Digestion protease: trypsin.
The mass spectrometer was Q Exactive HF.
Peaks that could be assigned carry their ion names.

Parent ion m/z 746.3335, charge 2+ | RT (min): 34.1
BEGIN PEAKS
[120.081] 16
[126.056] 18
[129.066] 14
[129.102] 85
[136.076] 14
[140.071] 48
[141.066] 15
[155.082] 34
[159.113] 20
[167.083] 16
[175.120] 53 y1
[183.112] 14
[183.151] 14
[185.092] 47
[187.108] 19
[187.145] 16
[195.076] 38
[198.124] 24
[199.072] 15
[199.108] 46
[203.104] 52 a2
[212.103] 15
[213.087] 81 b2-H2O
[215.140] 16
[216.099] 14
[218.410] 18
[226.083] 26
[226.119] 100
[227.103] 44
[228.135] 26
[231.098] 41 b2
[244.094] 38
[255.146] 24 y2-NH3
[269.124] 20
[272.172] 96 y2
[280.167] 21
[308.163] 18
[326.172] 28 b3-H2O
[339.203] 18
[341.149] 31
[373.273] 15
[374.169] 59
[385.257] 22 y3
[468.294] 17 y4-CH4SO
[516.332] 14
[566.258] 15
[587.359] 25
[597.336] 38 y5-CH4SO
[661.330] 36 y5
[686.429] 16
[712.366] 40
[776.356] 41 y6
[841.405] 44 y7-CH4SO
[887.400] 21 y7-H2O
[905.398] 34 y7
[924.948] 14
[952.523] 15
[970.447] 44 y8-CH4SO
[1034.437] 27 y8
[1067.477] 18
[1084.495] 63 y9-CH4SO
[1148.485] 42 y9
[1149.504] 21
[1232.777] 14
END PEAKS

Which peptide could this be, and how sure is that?
1. ETINEEDEM(+15.99)LPR, probability 0.99

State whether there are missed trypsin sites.
Missed sites: 0.